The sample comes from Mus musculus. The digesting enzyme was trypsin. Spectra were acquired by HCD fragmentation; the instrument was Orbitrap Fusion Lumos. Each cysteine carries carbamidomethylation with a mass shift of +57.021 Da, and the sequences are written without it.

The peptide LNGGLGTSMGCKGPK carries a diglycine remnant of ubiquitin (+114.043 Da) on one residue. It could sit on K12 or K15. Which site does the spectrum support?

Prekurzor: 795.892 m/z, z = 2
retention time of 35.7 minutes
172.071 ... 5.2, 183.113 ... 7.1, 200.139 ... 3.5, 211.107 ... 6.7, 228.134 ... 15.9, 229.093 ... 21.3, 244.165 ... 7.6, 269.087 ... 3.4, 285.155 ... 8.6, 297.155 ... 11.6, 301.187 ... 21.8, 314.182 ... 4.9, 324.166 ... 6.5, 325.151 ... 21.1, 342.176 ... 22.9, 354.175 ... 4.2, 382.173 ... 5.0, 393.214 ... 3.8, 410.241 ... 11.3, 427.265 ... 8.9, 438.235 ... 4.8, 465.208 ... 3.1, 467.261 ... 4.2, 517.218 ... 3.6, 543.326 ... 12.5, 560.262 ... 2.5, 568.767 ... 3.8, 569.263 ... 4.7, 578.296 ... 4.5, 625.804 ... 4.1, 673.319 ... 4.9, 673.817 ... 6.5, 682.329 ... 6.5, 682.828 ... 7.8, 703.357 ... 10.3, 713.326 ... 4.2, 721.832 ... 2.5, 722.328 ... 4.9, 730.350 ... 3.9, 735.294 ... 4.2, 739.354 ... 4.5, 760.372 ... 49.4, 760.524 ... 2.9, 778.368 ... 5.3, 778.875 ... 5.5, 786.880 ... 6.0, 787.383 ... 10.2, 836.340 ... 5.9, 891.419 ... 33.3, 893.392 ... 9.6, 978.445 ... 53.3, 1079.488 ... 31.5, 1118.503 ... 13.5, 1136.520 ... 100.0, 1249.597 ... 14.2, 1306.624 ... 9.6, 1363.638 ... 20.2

Putting the modification on K12 matches y2 at 244.165 and y3 at 301.187; putting it on K15 does not. The modification is located at K12, i.e. LNGGLGTSMGCK(+114.04)GPK.

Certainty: firm
Peak identities: [(244.165, "y2"), (301.187, "y3"), (543.326, "y4"), (703.357, "y5"), (760.372, "y6"), (891.419, "y7"), (978.445, "y8"), (1079.488, "y9"), (1136.520, "y10"), (568.767, "y10 2+"), (1249.597, "y11"), (1306.624, "y12"), (1363.638, "y13"), (682.329, "y13 2+"), (739.354, "y14 2+"), (228.134, "b2"), (285.155, "b3"), (342.176, "b4"), (1118.503, "y10-H2O"), (673.319, "y13-H2O 2+"), (673.817, "y13-NH3 2+"), (730.350, "y14-H2O 2+"), (211.107, "b2-NH3"), (324.166, "b4-H2O"), (325.151, "b4-NH3"), (438.235, "b5-NH3"), (200.139, "a2"), (314.182, "a4"), (786.880, "precursor-H2O 2+"), (787.383, "precursor-NH3 2+"), (172.071, "NG internal"), (229.093, "NGG internal"), (517.218, "GCK(+114.04)G internal"), (569.263, "y10 2+ 13C"), (682.828, "y13 2+ 13C")]